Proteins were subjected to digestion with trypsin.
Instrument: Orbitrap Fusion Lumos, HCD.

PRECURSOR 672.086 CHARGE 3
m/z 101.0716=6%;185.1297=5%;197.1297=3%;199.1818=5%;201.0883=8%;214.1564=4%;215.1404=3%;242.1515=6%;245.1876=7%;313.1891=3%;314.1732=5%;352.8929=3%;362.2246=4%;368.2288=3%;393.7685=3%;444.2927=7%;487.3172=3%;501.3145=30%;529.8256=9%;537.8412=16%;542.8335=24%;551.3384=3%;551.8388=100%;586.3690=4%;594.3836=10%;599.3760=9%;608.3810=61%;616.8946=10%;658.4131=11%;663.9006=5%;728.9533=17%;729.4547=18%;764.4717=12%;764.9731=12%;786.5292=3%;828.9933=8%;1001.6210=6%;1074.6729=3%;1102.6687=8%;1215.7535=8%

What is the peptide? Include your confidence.
[TMT6plex]-K[TMT6plex]GAATNTIQIAELLL
Estimated confidence: 0.99

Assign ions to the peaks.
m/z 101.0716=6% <imm Q>;185.1297=5% <IA internal>;197.1297=3% <TI-H2O internal>;199.1818=5% <unassigned>;201.0883=8% <AE internal>;214.1564=4% <IQ-CO internal>;215.1404=3% <TI internal>;242.1515=6% <IQ internal>;245.1876=7% <y2>;313.1891=3% <QIA internal>;314.1732=5% <IAE internal>;352.8929=3% <unassigned>;362.2246=4% <unassigned>;368.2288=3% <unassigned>;393.7685=3% <b4²⁺>;444.2927=7% <b5²⁺>;487.3172=3% <y4>;501.3145=30% <b6²⁺>;529.8256=9% <unassigned>;537.8412=16% <unassigned>;542.8335=24% <b7-H2O²⁺>;551.3384=3% <unassigned>;551.8388=100% <b7²⁺>;586.3690=4% <unassigned>;594.3836=10% <unassigned>;599.3760=9% <b8-H2O²⁺>;608.3810=61% <b8²⁺>;616.8946=10% <unassigned>;658.4131=11% <unassigned>;663.9006=5% <b9-NH3²⁺>;728.9533=17% <b10²⁺>;729.4547=18% <b10²⁺ iso1>;764.4717=12% <b11²⁺>;764.9731=12% <b11²⁺ iso1>;786.5292=3% <b4>;828.9933=8% <b12²⁺>;1001.6210=6% <b6>;1074.6729=3% <a7>;1102.6687=8% <b7>;1215.7535=8% <b8>

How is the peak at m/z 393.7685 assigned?
The peak at m/z 393.7685 comes from b4²⁺, that is, the first 4 residues (KGAA), charge 2+.

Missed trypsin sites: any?
missed=1; after K1.